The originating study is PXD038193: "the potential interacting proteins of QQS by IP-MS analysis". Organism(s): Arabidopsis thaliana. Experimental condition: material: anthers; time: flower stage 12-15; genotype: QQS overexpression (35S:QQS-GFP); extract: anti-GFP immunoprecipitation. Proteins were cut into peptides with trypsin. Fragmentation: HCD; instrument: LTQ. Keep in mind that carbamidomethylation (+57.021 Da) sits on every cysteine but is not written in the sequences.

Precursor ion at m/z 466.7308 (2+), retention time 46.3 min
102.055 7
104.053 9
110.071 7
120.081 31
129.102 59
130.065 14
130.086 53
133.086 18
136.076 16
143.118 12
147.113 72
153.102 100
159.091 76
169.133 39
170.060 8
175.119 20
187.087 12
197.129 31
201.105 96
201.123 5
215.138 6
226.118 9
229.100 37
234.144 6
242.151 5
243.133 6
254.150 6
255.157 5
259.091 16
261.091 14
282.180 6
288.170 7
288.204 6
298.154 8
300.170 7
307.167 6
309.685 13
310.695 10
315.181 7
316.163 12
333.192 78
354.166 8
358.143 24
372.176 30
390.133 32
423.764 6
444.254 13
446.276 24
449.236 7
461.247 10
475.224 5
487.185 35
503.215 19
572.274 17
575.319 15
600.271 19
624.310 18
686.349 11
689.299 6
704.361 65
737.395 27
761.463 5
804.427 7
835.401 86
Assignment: PMEELWK, 99%
Modified residues: none | Monoisotopic mass: 931.4473 Da | Matched intensity: 65% | Bond coverage: 6 of 6 | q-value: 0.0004 | Termini: one end was not made by the enzyme | Order taken from the database: none
Interpreted peaks: 102.055 Imm-E, 104.053 Imm-M, 129.102 y1-H2O, 130.086 y1-NH3, 147.113 y1, 159.091 Imm-W, 201.105 a2, 215.138 internal EL-CO, 229.100 b2, 243.133 internal EL, 259.091 internal EE, 261.091 internal ME, 300.170 internal LW, 315.181 y2-H2O, 316.163 y2-NH3, 333.192 y2, 354.166 internal EEL-H2O, 358.143 b3, 372.176 internal EEL, 390.133 internal MEE, 446.276 y3, 487.185 b4, 503.215 internal MEEL, 572.274 a5, 575.319 y4, 600.271 b5, 686.349 y5-H2O, 704.361 y5, 835.401 y6